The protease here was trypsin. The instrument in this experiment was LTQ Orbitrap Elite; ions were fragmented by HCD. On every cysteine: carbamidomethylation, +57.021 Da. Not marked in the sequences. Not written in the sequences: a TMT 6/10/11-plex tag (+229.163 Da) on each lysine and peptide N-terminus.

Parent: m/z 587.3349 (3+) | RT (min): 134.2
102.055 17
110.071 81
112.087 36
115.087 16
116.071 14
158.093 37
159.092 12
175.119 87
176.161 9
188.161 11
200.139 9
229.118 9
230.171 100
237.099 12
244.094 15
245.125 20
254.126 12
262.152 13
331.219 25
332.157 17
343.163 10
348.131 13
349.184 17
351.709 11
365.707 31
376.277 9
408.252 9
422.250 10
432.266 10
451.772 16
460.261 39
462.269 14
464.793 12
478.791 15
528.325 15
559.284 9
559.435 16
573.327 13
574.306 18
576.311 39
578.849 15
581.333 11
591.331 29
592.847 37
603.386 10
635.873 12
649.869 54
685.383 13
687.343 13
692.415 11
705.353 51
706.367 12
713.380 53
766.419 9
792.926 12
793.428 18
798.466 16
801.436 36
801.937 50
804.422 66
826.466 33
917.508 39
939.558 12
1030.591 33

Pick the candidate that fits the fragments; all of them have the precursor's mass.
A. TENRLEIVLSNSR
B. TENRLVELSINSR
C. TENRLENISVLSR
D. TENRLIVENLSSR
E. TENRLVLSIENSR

D, TENRLIVENLSSR. How many b and y ions match? 12 for A, 12 for B, 10 for C, 18 for D and 12 for E.

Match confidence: confident
Explained peaks:
- y1, 175.119
- y2, 262.152
- y3, 349.184
- y4, 462.269
- y5, 576.311
- y6, 705.353
- y7, 804.422
- y8, 917.508
- y9, 1030.591
- b1, 331.219
- b2, 460.261
- b3, 574.306
- b4++, 365.707
- b5++, 422.250
- b6++, 478.791
- b7++, 528.325
- b8++, 592.847
- b9++, 649.869
- y1-NH3, 158.093
- y2-NH3, 245.125
- y3-NH3, 332.157
- y5-NH3, 559.284
- y6-H2O, 687.343
- b4-NH3, 713.380
- b5-NH3, 826.466
- a2, 432.266
- precursor-H2O+++, 581.333
- VE internal, 229.118
- EN internal, 244.094
- VEN internal, 343.163
- E immonium, 102.055
- R-NH3 immonium, 112.087
- whole tag, 230.171